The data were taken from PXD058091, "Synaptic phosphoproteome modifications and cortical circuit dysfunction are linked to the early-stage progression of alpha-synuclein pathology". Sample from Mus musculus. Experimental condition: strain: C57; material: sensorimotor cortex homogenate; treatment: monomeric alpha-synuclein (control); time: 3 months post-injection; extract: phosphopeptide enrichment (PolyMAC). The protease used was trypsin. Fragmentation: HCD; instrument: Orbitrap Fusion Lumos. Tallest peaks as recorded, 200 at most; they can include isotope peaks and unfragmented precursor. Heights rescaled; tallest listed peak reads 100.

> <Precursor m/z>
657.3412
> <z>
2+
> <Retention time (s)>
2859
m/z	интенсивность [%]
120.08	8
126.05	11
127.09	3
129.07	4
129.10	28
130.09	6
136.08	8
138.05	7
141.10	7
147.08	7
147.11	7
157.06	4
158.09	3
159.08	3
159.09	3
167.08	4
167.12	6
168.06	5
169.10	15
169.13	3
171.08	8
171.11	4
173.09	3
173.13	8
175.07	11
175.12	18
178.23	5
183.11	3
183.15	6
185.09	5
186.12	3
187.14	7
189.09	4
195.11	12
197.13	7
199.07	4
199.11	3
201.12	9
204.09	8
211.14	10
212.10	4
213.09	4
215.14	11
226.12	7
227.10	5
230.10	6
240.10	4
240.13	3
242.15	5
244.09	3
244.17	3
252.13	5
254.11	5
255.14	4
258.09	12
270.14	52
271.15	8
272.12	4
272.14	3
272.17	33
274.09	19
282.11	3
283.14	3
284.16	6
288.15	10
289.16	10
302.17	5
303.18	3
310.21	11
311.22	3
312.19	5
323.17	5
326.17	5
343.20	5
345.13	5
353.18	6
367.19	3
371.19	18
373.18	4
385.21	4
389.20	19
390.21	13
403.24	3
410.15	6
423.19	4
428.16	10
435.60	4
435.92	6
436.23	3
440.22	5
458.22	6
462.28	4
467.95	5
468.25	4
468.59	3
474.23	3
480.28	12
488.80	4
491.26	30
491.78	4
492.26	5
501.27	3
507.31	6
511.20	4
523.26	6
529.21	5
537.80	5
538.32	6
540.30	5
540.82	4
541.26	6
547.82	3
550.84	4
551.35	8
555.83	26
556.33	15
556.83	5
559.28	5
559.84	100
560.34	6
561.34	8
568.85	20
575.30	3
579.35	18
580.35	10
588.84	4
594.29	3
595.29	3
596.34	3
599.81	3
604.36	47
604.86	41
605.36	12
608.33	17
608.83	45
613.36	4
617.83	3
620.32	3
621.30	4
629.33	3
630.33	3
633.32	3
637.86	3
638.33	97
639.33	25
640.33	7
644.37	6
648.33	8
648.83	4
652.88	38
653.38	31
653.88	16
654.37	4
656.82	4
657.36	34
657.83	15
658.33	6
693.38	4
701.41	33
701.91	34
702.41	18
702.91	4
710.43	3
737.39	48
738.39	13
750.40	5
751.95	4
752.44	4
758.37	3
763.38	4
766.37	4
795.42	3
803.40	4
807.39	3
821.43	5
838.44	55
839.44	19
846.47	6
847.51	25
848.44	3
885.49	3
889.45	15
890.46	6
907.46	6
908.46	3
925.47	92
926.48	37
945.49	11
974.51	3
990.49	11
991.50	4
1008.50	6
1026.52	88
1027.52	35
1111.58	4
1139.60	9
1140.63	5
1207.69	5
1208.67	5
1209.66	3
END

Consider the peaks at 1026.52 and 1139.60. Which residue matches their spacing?
Gap 113.08: leucine or isoleucine (L/I), residue mass 113.08.

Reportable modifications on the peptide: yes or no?
Negative.

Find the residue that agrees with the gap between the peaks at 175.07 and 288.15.
Gap: 113.08 | Match: leucine or isoleucine (L/I) | Residue mass: 113.08

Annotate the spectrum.
175.12 -> y1 +R; 491.26 -> y5; 638.33 -> y6 +F; 737.39 -> y7 +V; 838.44 -> y8 +T; 925.47 -> y9 +S; 1026.52 -> y10 +T; 1139.60 -> y11 +L; 175.07 -> b2 +SS; 288.15 -> b3 +L; 389.20 -> b4 +T; 158.09 -> y1-17; 272.14 -> y3-17; 373.18 -> y4-17; 474.23 -> y5-17; 621.30 -> y6-17; 907.46 -> y9-18; 1008.50 -> y10-18; 157.06 -> b2-18; 270.14 -> b3-18; 371.19 -> b4-18; 458.22 -> b5-18; 559.28 -> b6-18; 147.08 -> a2; 648.33 -> prec-18^2; 284.16 -> int(SLT-18); 302.17 -> int(SLT); 120.08 -> Imm-F; 271.15 -> b3-18 M+1; 492.26 -> y5 M+1; 639.33 -> y6 M+1; 640.33 -> y6 M+2; 648.83 -> prec-18^2 M+1; 738.39 -> y7 M+1; 839.44 -> y8 M+1; 908.46 -> y9-18 M+1; 926.48 -> y9 M+1; 1027.52 -> y10 M+1

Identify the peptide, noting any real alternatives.
SSLTSTVFTTGGR 99%